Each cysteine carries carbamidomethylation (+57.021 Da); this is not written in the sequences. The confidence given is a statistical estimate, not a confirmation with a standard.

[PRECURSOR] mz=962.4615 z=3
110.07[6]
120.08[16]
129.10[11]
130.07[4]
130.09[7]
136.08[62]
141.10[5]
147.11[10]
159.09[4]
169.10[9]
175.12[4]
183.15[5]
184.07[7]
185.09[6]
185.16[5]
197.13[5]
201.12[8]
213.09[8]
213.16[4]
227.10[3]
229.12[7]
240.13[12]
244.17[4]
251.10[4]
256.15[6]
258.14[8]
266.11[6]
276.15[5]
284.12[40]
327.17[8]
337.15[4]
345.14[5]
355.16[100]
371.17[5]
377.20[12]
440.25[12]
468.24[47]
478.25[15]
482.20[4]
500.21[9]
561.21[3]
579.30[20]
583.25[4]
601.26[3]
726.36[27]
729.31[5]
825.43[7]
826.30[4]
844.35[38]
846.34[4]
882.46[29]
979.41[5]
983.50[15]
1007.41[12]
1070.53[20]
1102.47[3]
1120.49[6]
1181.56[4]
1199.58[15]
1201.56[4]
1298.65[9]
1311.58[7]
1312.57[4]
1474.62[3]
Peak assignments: immonium F = 120.08, y1-H2O = 129.10, y1-NH3 = 130.09, immonium Y = 136.08, internal PA-CO = 141.10, y1 = 147.11, immonium W = 159.09, internal PA = 169.10, a2 = 185.09, internal IV-CO = 185.16, internal VE-CO = 201.12, b2 = 213.09, internal IV = 213.16, internal VE = 229.12, internal PAA = 240.13, y2-H2O = 258.14, b3-H2O = 266.11, y2 = 276.15, b3 = 284.12, a4 = 327.17, b4-H2O = 337.15, internal TGAD = 345.14, b4 = 355.16, y3 = 377.20, a5 = 440.25, b5 = 468.24, y4 = 478.25, internal PWSE = 500.21, y5 = 579.30, internal PWSET = 601.26, y6 = 726.36, y7 = 825.43, y8 = 882.46, y9 = 983.50, y10 = 1070.53, y11-H2O = 1181.56, y11 = 1199.58, y12 = 1298.65, b13 = 1311.58
Possible peptides:
1. DPAAIPWSETGADYIVESTGVFTTTEK	0.99
Share of listed intensity explained: 80% | Organism: Neurospora crassa | Neutral mass: 2884.363 Da | Residues the ladder does not order: D1-P2, P6-D13, Y14-I15

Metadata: Origin (species): Neurospora crassa. The sample: strain: FGSC 2489; genotype: wild type; medium: Vogel's salts, pre-grown on 2% sucrose; treatment: glucomannodextrins; dose: 2 mM; time: 2 minute. Digestion protease: trypsin. The measurements were made on Q Exactive.